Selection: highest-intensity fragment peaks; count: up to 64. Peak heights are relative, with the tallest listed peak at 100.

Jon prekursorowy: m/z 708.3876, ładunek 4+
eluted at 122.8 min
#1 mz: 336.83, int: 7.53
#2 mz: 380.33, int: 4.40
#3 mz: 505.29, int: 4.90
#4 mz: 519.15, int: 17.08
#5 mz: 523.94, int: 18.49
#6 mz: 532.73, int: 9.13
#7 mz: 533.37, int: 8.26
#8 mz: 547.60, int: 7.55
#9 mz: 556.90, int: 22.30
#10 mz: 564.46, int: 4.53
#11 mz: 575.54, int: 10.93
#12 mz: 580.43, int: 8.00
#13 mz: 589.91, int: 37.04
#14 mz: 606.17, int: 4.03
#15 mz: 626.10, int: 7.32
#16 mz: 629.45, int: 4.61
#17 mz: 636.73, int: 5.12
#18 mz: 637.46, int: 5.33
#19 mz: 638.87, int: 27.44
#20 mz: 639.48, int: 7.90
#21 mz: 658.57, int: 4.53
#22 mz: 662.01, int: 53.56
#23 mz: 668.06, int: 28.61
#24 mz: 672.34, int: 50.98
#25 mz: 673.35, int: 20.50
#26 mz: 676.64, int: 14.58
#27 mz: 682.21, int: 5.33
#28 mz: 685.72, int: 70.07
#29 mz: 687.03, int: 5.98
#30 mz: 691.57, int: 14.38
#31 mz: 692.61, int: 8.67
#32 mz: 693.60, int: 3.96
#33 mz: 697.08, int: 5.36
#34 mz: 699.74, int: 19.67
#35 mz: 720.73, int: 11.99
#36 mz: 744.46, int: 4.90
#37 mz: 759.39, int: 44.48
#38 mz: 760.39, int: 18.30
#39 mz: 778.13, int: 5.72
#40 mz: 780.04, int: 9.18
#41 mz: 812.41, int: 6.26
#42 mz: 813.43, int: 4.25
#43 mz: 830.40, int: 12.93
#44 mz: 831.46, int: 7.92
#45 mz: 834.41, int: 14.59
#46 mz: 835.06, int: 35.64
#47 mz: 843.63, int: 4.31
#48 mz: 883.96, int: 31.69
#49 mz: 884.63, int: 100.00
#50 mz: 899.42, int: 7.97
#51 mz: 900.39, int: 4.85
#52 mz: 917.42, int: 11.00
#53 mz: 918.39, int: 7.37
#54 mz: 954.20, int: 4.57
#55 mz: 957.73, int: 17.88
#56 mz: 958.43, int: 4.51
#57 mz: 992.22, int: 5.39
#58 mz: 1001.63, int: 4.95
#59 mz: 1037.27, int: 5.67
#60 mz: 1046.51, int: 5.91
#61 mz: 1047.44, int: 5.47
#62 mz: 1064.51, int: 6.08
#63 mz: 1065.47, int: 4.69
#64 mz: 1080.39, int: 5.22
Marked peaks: 672.34 = y6, 759.39 = y7, 589.91 = b14^3, 883.96 = b14^2, 668.06 = b16^3, 638.87 = y12^2, 556.90 = b13^3, 673.35 = y6 isotope, 957.73 = b15^2, 519.15 = b12^3, 834.41 = b13^2, 691.57 = b17^3, 830.40 = y8, 720.73 = b11^2 or b18^3, 917.42 = y9, 532.73 = y10^2, 899.42 = y9-H2O, 831.46 = y8 isotope, 918.39 = y9 isotope, 812.41 = y8-H2O, 1064.51 = y10, 1046.51 = y10-H2O, 778.13 = b12^2, 744.46 = b5, 1065.47 = y10 isotope, 564.46 = b8^2
Possible identities:
- K[TMT6plex]VTSVVFHPSQDLVFSASPDATIR	probable, 95%
Formula: C125[13C]4H205N32[15N]O38
Calculated monoisotopic mass: 2829.5228 Da
Intensity explained: 46%
Backbone bonds with an ion: 9 of 23
Source protein: Pre-mRNA-processing factor 19 (PRPF19, Q9UMS4)
Position in protein: 266-289

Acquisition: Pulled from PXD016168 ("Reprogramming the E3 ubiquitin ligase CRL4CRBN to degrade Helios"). The specimen is from Homo sapiens. Experimental condition: run type: fraction series; strain: Jurkat; material: cells; health: T-cell acute lymphoblastic leukemia cell line; time: 4 hours; tmt channels: vehicle (DMSO) x3, ALV1 1 µM, ALV2 1 µM; fraction: 6. Proteolysis was carried out with trypsin. Precursors were fragmented using CID; instrument: Orbitrap Fusion Lumos. Expect fragment mass errors of up to 0.5 m/z.